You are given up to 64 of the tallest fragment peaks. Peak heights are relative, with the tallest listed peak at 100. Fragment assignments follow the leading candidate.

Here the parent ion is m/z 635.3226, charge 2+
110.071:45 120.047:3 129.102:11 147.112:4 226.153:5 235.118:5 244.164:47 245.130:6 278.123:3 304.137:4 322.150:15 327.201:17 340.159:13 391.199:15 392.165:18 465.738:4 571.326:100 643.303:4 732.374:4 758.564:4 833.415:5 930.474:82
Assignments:
y8	930.474
immonium H	110.071
b3-H2O	322.150
b3	340.159
HP internal	235.118
y7	833.415
y6	732.374
y8²⁺	465.738
Proposed peptides:
  TTHPTHGLSYR, probability 0.90
Modified residues: none; Chemical formula: C55H84N18O17; Intensity explained: 42%; Cleavages seen: 3 of 10; Neutral mass: 1268.631 Da; Residues whose order the peaks leave open: T1-H3, H6-R11

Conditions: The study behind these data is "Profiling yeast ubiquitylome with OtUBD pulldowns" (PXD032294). Material from Saccharomyces cerevisiae was analysed. The protease used was trypsin. The mass spectrometer was Q Exactive.